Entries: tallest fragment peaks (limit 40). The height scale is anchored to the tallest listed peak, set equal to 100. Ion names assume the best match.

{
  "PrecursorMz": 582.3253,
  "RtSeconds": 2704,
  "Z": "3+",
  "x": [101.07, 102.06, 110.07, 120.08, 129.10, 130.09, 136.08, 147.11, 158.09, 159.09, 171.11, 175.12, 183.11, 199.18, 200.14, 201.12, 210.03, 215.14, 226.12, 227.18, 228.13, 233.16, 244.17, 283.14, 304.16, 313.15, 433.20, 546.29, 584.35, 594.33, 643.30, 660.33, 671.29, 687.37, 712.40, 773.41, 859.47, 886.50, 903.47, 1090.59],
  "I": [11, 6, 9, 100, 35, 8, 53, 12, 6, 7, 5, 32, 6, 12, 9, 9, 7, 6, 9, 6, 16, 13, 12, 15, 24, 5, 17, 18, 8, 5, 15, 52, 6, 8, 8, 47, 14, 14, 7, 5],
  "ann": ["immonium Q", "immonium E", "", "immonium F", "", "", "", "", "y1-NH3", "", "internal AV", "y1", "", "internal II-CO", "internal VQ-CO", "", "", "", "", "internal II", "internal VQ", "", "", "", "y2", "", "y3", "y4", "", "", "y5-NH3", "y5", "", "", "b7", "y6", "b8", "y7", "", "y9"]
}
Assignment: IKDAVQGFIINIEER
How sure: very strong
Mods: none; Formula: C78H129N21O24; Calculated monoisotopic mass: 1743.9519 Da; Intensity explained: 63%; Protein match: Cilia- and flagella-associated protein 53 (CFAP53, Q96M91); Location: 83-97; Observed mass: 1743.954 Da; Order not fixed by the main ion series: I1-Q6

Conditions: The sample analysed here came from Homo sapiens. The sample: material: ejaculated spermatozoa. The enzyme used for digestion was trypsin. Tandem mass spectra were obtained by HCD.